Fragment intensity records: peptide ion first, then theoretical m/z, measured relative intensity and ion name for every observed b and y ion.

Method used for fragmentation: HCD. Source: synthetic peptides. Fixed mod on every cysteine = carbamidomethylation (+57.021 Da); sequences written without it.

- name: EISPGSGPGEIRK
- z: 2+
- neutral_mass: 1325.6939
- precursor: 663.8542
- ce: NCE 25
# Mass | intensity | Ion
147.11 | 2 | y1
243.13 | 6 | b2
303.21 | 2 | y2
330.17 | 6 | b3
416.30 | 3 | y3
450.75 | 2 | y9++
499.27 | 100 | y10++
542.79 | 85 | y11++
571.27 | 2 | b6
590.80 | 1 | b12++
599.33 | 10 | y12++
628.29 | 2 | b7
699.41 | 7 | y6
756.44 | 8 | y7
843.47 | 3 | y8
900.49 | 5 | y9
911.41 | 2 | b10
997.54 | 32 | y10
1024.49 | 1 | b11
1084.57 | 15 | y11
1180.60 | 2 | b12

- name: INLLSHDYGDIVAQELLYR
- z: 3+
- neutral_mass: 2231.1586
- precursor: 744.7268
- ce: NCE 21
# Mass | intensity | Ion
175.12 | 14 | y1
228.13 | 8 | b2
338.18 | 44 | y2
341.22 | 5 | b3
347.20 | 1 | y5++
397.21 | 1 | b7++
411.23 | 15 | y6++
446.75 | 25 | y7++
451.27 | 35 | y3
454.30 | 2 | b4
478.75 | 1 | b8++
496.28 | 21 | y8++
507.26 | 1 | b9++
552.82 | 3 | y9++
564.35 | 37 | y4
564.77 | 49 | b10++
621.31 | 68 | b11++
670.85 | 41 | b12++
678.39 | 1 | b6
693.39 | 48 | y5
706.36 | 19 | b13++
720.38 | 1 | y12++
770.39 | 12 | b14++
793.42 | 2 | b7
821.45 | 63 | y6
834.92 | 34 | b15++
846.42 | 1 | y14++
889.94 | 3 | y15++
891.46 | 14 | b16++
892.49 | 100 | y7
946.48 | 4 | y16++
948.00 | 6 | b17++
956.48 | 2 | b8
991.56 | 29 | y8
1003.02 | 6 | y17++
1013.51 | 2 | b9
1029.53 | 2 | b18++
1060.04 | 3 | y18++
1104.64 | 1 | y9
1128.53 | 37 | b10
1219.67 | 1 | y10
1241.62 | 38 | b11
1276.69 | 1 | y11
1340.68 | 16 | b12
1411.72 | 7 | b13
1539.78 | 1 | b14

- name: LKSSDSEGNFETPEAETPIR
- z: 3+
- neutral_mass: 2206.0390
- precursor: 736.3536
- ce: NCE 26
# Mass | intensity | Ion
175.12 | 2 | y1
242.19 | 6 | b2
329.22 | 1 | b3
385.26 | 8 | y3
456.74 | 100 | y8++
459.71 | 1 | b9++
486.30 | 11 | y4
507.27 | 19 | y9++
531.28 | 3 | b5
533.25 | 6 | b10++
597.77 | 8 | b11++
615.35 | 12 | y5
618.31 | 2 | b6
648.29 | 14 | b12++
686.38 | 20 | y6
696.82 | 2 | b13++
747.35 | 4 | b7
761.34 | 2 | b14++
796.86 | 1 | b15++
804.37 | 2 | b8
815.43 | 12 | y7
912.48 | 94 | y8
918.42 | 12 | b9
1013.53 | 22 | y9
1065.48 | 7 | b10
1142.57 | 4 | y10
1194.53 | 12 | b11
1295.57 | 21 | b12

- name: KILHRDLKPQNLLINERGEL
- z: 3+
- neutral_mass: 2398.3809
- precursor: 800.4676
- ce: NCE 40
# Mass | intensity | Ion
132.10 | 7 | y1
242.19 | 11 | b2
355.27 | 5 | b3
382.23 | 10 | b6++
474.27 | 28 | y4
492.33 | 9 | b4
502.82 | 12 | b8++
551.35 | 9 | b9++
603.31 | 14 | y5
615.38 | 5 | b10++
648.43 | 12 | b5
672.40 | 4 | b11++
717.35 | 65 | y6
763.46 | 78 | b6
830.44 | 100 | y7
876.54 | 35 | b7
943.52 | 89 | y8
954.54 | 4 | y16++
1004.64 | 55 | b8
1023.07 | 7 | y17++
1056.60 | 32 | y9
1079.61 | 10 | y18++
1170.65 | 34 | y10
1298.71 | 9 | y11
1395.76 | 12 | y12

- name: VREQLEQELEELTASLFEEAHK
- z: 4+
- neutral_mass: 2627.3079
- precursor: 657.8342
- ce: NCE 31
# Mass | intensity | Ion
147.11 | 10 | y1
256.18 | 10 | b2
257.14 | 10 | b4++
284.17 | 26 | y2
313.68 | 11 | b5++
355.21 | 22 | y3
378.21 | 21 | b6++
380.68 | 7 | y6++
385.22 | 10 | b3
415.89 | 1 | y11+++
442.24 | 17 | b7++
480.74 | 13 | y8++
484.25 | 27 | y4
506.76 | 31 | b8++
513.28 | 95 | b4
516.26 | 14 | y9++
539.61 | 2 | y14+++
563.30 | 4 | b9++
566.79 | 32 | y10++
613.29 | 35 | y5
623.33 | 28 | y11++
625.31 | 2 | y16+++
626.36 | 99 | b5
627.82 | 4 | b10++
687.85 | 25 | y12++
692.34 | 3 | b11++
752.37 | 34 | y13++
755.40 | 100 | b6
760.36 | 65 | y6
808.91 | 17 | y14++
873.43 | 39 | y15++
873.45 | 39 | y7
878.44 | 1 | b15++
883.46 | 40 | b7
937.46 | 5 | y16++
960.48 | 61 | y8
1012.51 | 55 | b8
1031.52 | 47 | y9
1125.59 | 7 | b9
1132.56 | 54 | y10
1245.65 | 17 | y11
1254.63 | 1 | b10
1374.69 | 8 | y12
1383.68 | 1 | b11
1503.73 | 4 | y13

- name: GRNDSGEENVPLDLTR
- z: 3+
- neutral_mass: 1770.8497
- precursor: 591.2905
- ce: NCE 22
# Mass | intensity | Ion
175.12 | 3 | y1
357.71 | 47 | y6++
389.25 | 2 | y3
407.25 | 3 | y7++
423.17 | 3 | b8++
480.19 | 24 | b9++
504.28 | 5 | y4
529.73 | 43 | b10++
530.23 | 24 | b5
578.25 | 2 | b11++
617.36 | 5 | y5
714.41 | 100 | y6
716.30 | 5 | b7
813.48 | 3 | y7
845.34 | 4 | b8
959.38 | 21 | b9
1058.45 | 15 | b10

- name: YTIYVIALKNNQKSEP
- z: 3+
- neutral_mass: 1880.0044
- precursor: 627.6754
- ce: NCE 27
# Mass | intensity | Ion
116.07 | 25 | y1
265.12 | 54 | b2
332.15 | 2 | y3
378.20 | 13 | b3
460.24 | 5 | y4
472.74 | 6 | y8++
529.29 | 17 | y9++
541.27 | 6 | b4
564.80 | 17 | y10++
621.35 | 50 | y11++
640.33 | 3 | b5
670.88 | 46 | y12++
702.34 | 3 | y6
752.41 | 100 | y13++
753.42 | 13 | b6
808.95 | 92 | y14++
816.38 | 9 | y7
824.46 | 2 | b7
859.48 | 33 | y15++
883.48 | 7 | b15++
944.48 | 8 | y8
1057.56 | 5 | y9
1128.60 | 6 | y10
1241.68 | 3 | y11